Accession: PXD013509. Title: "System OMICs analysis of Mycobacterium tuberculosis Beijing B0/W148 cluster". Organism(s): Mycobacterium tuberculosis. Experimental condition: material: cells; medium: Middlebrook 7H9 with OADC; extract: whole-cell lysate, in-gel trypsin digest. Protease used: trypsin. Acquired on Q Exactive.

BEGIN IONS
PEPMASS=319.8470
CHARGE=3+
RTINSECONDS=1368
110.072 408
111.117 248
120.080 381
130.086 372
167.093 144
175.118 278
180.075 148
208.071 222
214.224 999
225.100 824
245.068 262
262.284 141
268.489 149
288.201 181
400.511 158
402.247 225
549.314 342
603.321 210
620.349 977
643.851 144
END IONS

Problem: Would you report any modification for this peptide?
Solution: None to report.

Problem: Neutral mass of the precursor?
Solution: 956.519 Da, i.e. (m/z − 1.00728) × 3.

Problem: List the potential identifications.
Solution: ISHAFNLR, very high

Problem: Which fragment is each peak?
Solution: 110.072: immonium H, 120.080: immonium F, 175.118: y1, 288.201: y2, 402.247: y3, 549.314: y4, 603.321: y5-NH3, 620.349: y5

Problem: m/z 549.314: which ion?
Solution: m/z 549.314 is identified as y4, representing the last 4 residues (FNLR), charge 1+.

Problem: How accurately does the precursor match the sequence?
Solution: From the calculated m/z, 319.8470, an error of 0.0 ppm follows.

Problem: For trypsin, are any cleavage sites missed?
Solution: None.

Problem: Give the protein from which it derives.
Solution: Phenolphthiocerol/phthiocerol polyketide synthase subunit E (ppsE, P9WQE1), residues 167 to 174.